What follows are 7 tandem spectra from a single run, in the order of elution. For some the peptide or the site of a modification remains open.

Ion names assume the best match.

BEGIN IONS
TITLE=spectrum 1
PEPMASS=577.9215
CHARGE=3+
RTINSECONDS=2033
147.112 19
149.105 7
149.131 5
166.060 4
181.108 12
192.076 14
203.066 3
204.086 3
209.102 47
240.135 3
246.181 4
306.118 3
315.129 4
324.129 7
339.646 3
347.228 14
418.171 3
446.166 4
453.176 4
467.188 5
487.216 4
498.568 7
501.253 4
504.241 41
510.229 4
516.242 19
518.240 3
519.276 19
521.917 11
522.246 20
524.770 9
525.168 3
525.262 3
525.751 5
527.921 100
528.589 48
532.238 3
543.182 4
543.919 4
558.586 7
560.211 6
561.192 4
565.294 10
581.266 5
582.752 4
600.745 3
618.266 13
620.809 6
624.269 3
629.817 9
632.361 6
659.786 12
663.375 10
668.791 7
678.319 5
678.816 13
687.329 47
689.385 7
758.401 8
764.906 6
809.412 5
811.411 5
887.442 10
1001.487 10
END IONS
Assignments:
147.112  y(1) +K
246.181  y(2) +V
347.228  y(3) +T
519.276  y(5) +GD
632.361  y(6) +I
209.102  b(2) +AH
324.129  b(3) +D
453.176  b(4) +E
581.266  b(5) +K
306.118  b(3)-H2O
339.646  b(6)-H2O++
181.108  a(2)
446.166  C[+58.0055]NIG internal
510.229  HDEK internal
Peptide: AHDEKN[+0.9840]EC[+58.0055]NIGDTVK (confidence 45%); else AHDEKNEC[+58.0055]N[+0.9840]IGDTVK (confidence 45%)
Neutral mass: 1730.743 Da

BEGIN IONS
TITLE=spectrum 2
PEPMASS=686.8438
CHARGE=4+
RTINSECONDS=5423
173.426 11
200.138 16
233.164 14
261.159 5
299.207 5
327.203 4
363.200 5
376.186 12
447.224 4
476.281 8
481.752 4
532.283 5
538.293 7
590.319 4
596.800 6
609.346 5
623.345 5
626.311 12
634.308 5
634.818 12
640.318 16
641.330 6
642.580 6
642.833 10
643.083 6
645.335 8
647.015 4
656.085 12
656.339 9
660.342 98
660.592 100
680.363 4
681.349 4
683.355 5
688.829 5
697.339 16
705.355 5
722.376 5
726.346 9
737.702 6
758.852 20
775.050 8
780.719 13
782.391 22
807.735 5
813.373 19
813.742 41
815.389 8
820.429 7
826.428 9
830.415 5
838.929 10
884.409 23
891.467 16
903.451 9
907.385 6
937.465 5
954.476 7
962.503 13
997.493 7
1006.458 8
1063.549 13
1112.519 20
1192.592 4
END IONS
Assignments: nothing assigned
Peptide: no confident match
Neutral mass: 2743.346 Da

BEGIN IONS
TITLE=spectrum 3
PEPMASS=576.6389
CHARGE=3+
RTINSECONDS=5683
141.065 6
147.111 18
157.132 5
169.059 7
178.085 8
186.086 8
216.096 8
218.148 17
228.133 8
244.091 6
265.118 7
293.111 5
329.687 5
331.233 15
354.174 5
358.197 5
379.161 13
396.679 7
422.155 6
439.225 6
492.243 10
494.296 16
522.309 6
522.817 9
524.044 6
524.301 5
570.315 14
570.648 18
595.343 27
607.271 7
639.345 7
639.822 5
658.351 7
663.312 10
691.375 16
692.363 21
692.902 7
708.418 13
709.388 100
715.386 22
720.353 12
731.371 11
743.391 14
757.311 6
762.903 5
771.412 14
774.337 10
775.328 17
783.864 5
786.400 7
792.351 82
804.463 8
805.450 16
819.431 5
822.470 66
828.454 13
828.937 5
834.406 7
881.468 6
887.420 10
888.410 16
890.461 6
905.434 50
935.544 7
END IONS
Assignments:
147.111  y(1) +K
218.148  y(2) +A
331.233  y(3) +I
494.296  y(4) +Y
595.343  y(5) +T
709.388  y(6) +N
822.470  y(7) +L
771.412  y(13)++
186.086  b(2) +AN
663.312  b(6)
792.351  b(7) +E
396.679  b(7)++
905.434  b(8) +I
691.375  y(6)-H2O
692.363  y(6)-NH3
804.463  y(7)-H2O
805.450  y(7)-NH3
762.903  y(13)-NH3++
819.431  y(14)-H2O++
169.059  b(2)-NH3
354.174  b(4)-NH3
774.337  b(7)-H2O
775.328  b(7)-NH3
887.420  b(8)-H2O
888.410  b(8)-NH3
216.096  NT internal
228.133  LN internal
265.118  TY internal
293.111  YE internal
379.161  NTY internal
422.155  YEE internal
492.243  LNTY internal
Peptide: ANGKYEEILNTYIAK with an M+1 precursor (confidence 99%)
Elemental formula: C78H123N19O25; Bonds covered: 10 of 14; Neutral mass: 1726.895 Da (M+1 peak)

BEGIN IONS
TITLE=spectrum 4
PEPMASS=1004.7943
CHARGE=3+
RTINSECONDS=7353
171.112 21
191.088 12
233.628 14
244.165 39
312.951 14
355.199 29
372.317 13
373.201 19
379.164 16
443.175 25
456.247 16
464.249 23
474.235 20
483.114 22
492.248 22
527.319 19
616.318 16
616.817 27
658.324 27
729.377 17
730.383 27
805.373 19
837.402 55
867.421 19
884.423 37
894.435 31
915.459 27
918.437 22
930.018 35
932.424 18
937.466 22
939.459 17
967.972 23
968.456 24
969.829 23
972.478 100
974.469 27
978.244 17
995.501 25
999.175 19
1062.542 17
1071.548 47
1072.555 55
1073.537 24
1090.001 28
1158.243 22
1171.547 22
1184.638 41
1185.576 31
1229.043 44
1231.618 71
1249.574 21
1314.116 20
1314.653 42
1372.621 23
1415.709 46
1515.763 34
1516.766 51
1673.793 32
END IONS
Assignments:
884.423  y(7)
1231.618  y(10) +PHI
616.318  y(10)++
1673.793  y(14)
837.402  y(14)++
894.435  y(15)++ +N
967.972  y(16)++ +F
1090.001  y(18)++ +DE
1229.043  y(20)++ +DY
171.112  b(2) +GI
616.817  y(10)++ isotope
Peptide: GIVN[Deamidated]GIDYDEFNPETDPHIFQNYNAK with an M+1 precursor (confidence 90%)
Elemental formula: C135H191N33O46; Bonds covered: 8 of 25; Neutral mass: 3011.361 Da (M+1 peak)

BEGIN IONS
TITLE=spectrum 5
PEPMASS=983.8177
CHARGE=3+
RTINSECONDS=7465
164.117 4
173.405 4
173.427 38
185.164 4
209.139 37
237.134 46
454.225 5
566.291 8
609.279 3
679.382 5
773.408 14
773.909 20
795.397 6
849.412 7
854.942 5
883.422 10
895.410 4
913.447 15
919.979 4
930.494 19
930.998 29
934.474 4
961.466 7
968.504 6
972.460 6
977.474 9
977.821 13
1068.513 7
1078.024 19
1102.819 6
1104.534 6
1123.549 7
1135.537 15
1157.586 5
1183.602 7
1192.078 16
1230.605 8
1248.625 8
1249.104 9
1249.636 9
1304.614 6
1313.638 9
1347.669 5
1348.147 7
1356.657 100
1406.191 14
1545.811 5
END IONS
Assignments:
1183.602  y(10)
849.412  y(14)++
913.447  y(15)++ +Q
1078.024  y(18)++ +LTD
1135.537  y(19)++ +D
1192.078  y(20)++ +I
1248.625  y(21)++ +L
1356.657  y(23)++ +SE
1406.191  y(24)++ +V
237.134  b(2) +HV
566.291  b(5) +SEL
679.382  b(6) +I
1123.549  b(10)
883.422  b(15)++
1230.605  b(21)++
1304.614  y(22)-NH3++
1347.669  y(23)-H2O++
1348.147  y(23)-NH3++
209.139  a(2)
977.474  parent-H2O+++
977.821  parent-NH3+++
Peptide: HVSELIDLTDQERNDYFAEIAQVSR with an M+1 precursor (confidence 90%)
Elemental formula: C127H198N36O45; Bonds covered: 10 of 24; Neutral mass: 2948.431 Da (M+1 peak)

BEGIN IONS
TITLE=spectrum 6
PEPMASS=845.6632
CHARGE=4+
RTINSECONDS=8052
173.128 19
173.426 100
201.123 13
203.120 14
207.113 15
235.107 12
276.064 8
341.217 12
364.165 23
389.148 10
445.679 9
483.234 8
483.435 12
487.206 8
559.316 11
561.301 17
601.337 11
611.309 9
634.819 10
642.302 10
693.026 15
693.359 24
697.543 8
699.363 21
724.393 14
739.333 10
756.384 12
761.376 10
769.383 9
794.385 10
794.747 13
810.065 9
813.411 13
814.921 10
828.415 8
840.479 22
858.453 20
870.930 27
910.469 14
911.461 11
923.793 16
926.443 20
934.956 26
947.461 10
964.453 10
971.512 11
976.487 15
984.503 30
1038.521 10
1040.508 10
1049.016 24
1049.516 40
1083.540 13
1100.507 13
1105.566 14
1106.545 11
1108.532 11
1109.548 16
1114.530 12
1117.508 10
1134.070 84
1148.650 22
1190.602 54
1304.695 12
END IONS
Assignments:
561.301  y(5)
769.383  y(7) +AH
1083.540  y(10) +SQV
699.363  y(13)++ +EGK
813.411  y(15)++ +LD
870.930  y(16)++ +D
934.956  y(17)++ +Q
984.503  y(18)++ +V
1049.016  y(19)++ +E
1105.566  y(20)++ +L
1134.070  y(21)++ +G
756.384  y(21)+++
1190.602  y(22)++ +L
235.107  b(2) +FS
926.443  y(17)-NH3++
1040.508  y(19)-NH3++
364.165  b(3)-H2O
207.113  a(2)
341.217  NLL internal
389.148  C[+58.0055]NL internal
1049.516  y(19)++ isotope
Peptide: FSFASAC[+58.0055]NLLGLEVQDLDEGKSQVAHGETVR with an M+1 precursor (confidence 90%)
Neutral mass: 3378.624 Da (M+1 peak)

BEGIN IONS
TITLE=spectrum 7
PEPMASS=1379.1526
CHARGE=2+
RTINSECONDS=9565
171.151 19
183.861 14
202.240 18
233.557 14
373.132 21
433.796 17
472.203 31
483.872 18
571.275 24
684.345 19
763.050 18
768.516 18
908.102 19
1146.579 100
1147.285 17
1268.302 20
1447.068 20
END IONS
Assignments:
1146.579  y(11)
373.132  b(4)
472.203  b(5) +V
571.275  b(6) +V
684.345  b(7) +L
Peptide: DAEGVVLSTFFDEAEPANDEAAAFIK with an M+1 precursor (confidence 60%)
Neutral mass: 2756.291 Da (M+1 peak)

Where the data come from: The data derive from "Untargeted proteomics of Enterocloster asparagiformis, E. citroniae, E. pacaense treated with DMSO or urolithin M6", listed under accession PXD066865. Study of urolithin metabolism by gut Enterocloster species. Cultures of E. asparagiformis, E. citroniae and E. pacaense were treated with urolithin M6 or DMSO vehicle, and untargeted proteomics was used to find proteins induced by the urolithin, leading to a 10-hydroxy urolithin dehydroxylase operon (uxd). Conditions of this sample: material: cell lysate; treatment: vehicle (DMSO); time: 4 h. Enzyme: trypsin. Source instrument: Orbitrap Fusion.